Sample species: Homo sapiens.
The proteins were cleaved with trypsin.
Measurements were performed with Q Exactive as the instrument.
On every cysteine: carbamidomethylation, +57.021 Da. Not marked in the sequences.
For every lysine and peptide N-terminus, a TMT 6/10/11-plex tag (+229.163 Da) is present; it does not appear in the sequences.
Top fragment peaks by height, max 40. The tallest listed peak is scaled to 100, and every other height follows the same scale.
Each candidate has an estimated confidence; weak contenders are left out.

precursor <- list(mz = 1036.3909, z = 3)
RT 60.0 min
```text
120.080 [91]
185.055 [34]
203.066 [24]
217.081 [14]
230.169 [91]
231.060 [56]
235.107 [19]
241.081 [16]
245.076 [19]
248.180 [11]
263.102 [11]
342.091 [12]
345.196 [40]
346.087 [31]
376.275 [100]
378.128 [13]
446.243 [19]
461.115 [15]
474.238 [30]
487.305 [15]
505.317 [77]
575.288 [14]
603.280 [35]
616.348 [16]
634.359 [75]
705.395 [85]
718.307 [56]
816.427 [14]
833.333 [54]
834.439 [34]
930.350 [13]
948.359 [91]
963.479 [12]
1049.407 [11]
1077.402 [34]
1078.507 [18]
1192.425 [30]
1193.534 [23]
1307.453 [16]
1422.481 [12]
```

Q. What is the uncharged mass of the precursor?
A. 3106.151 Da, which is the difference m/z − 1.00728 multiplied by 3.

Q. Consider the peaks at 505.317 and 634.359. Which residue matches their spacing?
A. Here the gap is 129.042, a match for glutamate (E) with its residue mass of 129.043.

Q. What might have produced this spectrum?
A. DEEDDDEDDDDDDFDDEEAEEK - 99%

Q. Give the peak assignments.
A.
imm(F): 120.08
internal-DD-CO: 203.07
internal-ED-CO: 217.08
tag ion: 230.17
internal-DD: 231.06
internal-DF-CO: 235.11
internal-ED: 245.08
internal-DF: 263.10
b1+: 345.20
internal-DDD: 346.09
y1+: 376.28
internal-DDF: 378.13
a2+: 446.24
internal-DDDD: 461.12
b2+: 474.24
y2-H2O+: 487.31
y2+: 505.32
a3+: 575.29
b3+: 603.28
y3-H2O+: 616.35
y3+: 634.36
y4+: 705.40
b4+: 718.31
y5-H2O+: 816.43
b5+: 833.33
y5+: 834.44
b6-H2O+: 930.35
b6+: 948.36
y6+: 963.48
a7+: 1049.41
b7+: 1077.40
y7+: 1078.51
b8+: 1192.43
y8+: 1193.53
b9+: 1307.45
b10+: 1422.48

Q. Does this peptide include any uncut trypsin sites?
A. None.

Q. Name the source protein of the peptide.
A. Nucleophosmin (NPM1, P06748), residues 168 to 189.